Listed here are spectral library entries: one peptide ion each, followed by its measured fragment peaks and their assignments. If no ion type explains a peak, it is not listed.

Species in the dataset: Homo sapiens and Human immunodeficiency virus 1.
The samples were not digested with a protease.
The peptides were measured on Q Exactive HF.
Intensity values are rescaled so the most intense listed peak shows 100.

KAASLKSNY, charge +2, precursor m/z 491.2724
84.081 = 100 "immonium K-NH3"
981.535 = 77 "precursor"
782.404 = 19 "y7"
853.440 = 18 "y8"
471.292 = 11 "b5"
136.076 = 11 "immonium Y"
511.251 = 10 "y4"
182.081 = 8 "y1"
200.139 = 8 "b2"
101.107 = 8 "a1"
711.366 = 8 "y6"
183.113 = 7 "b2-NH3"
599.387 = 6 "b6"
783.434 = 6 "b8-NH3"
624.335 = 5 "y5"
254.150 = 5 "b3-NH3"
182.129 = 4 "b2-H2O"
271.176 = 4 "b3"
453.282 = 4 "b5-H2O"
296.124 = 3 "y2"
279.097 = 3 "y2-NH3"
494.224 = 3 "y4-NH3"
343.198 = 3 "AASL internal"
482.266 = 3 "precursor-H2O++"
836.412 = 2 "y8-NH3"
400.255 = 2 "ASLK internal"
400.735 = 2 "b8++"
765.375 = 2 "y7-NH3"
253.166 = 2 "b3-H2O"
383.156 = 2 "y3"
366.130 = 2 "y3-NH3"
230.113 = 2 "AAS internal"
686.418 = 2 "b7"
329.218 = 2 "SLK internal"
443.297 = 2 "a5"
358.209 = 2 "b4"
Match confidence: 99%

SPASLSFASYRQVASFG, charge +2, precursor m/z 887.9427
1319.636 = 100 "y12"
1232.605 = 52 "y11"
1085.536 = 51 "y10"
1014.499 = 34 "y9"
256.129 = 32 "b3"
325.150 = 29 "b4-H2O"
1465.739 = 28 "b14"
438.235 = 26 "b5-H2O"
159.076 = 23 "AS internal"
185.092 = 23 "b2"
1519.754 = 23 "y14"
238.118 = 21 "b3-H2O"
343.161 = 18 "b4"
1295.634 = 18 "b12"
1394.701 = 18 "b13"
927.467 = 17 "y8"
136.075 = 17 "immonium Y"
1432.720 = 17 "y13"
456.244 = 17 "b5"
223.108 = 16 "y2"
207.113 = 16 "SF-CO internal"
1590.785 = 14 "y15"
169.097 = 13 "PA internal"
157.097 = 13 "a2"
235.108 = 11 "SF internal"
525.267 = 11 "b6-H2O"
141.102 = 10 "PA-CO internal"
764.405 = 10 "y7"
Match confidence: 99%

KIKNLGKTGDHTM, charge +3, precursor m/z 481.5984
1442.776 = 100 "precursor"
1192.677 = 85 "b11"
251.106 = 52 "y2"
110.072 = 47 "immonium H"
1293.726 = 40 "b12"
661.261 = 38 "y6"
1164.683 = 38 "a11"
941.452 = 37 "y9-H2O"
1201.599 = 35 "y11"
1183.589 = 33 "y11-H2O"
1175.651 = 32 "b11-NH3"
643.250 = 31 "y6-H2O"
1296.672 = 31 "y12-H2O"
1314.683 = 30 "y12"
765.496 = 28 "b7-NH3"
782.524 = 22 "b7"
654.430 = 21 "b6"
150.059 = 17 "y1"
560.214 = 17 "y5"
242.186 = 16 "b2"
104.053 = 15 "immonium M"
846.377 = 12 "y8"
Match confidence: 99%

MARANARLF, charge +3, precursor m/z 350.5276
918.526 = 100 "y8"
104.053 = 35 "immonium M"
86.097 = 24 "immonium L/I"
120.081 = 9 "immonium F"
847.489 = 8 "y7"
166.086 = 6 "y1"
691.388 = 5 "y6"
901.500 = 4 "y8-NH3"
506.308 = 4 "y4"
620.352 = 3 "y5"
830.462 = 2 "y7-NH3"
87.055 = 2 "immonium N"
279.170 = 2 "y2"
228.145 = 2 "AR internal"
175.090 = 2 "a2"
386.206 = 2 "b7++"
435.271 = 2 "y3"
413.226 = 1 "ARAN internal"
Match confidence: 99%

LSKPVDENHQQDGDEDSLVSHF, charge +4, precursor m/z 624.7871
489.245 = 100 "y4"
1563.701 = 76 "b14"
1876.789 = 52 "b17-H2O"
390.177 = 50 "y3"
1894.806 = 43 "b17"
303.145 = 39 "y2"
602.329 = 36 "y5"
1807.771 = 33 "b16"
1391.654 = 28 "b12"
689.361 = 27 "y6"
1692.743 = 24 "b15"
1276.628 = 19 "b11"
1545.679 = 19 "b14-H2O"
225.098 = 18 "SH internal"
804.387 = 16 "y7"
324.166 = 14 "VSH internal"
1448.673 = 14 "b13"
1789.754 = 12 "b16-H2O"
216.134 = 12 "SK internal"
173.128 = 11 "a2"
1148.568 = 11 "b10"
1020.510 = 8 "b9"
786.377 = 8 "y7-H2O"
306.156 = 8 "VSH-H2O internal"
1674.726 = 7 "b15-H2O"
640.365 = 7 "b6"
471.234 = 7 "y4-H2O"
245.076 = 6 "DE internal"
285.134 = 6 "y2-H2O"
201.123 = 5 "b2"
2149.892 = 5 "y19-H2O"
1989.875 = 5 "b18-H2O"
329.218 = 4 "b3"
2007.887 = 4 "b18"
372.166 = 4 "y3-H2O"
Match confidence: 99%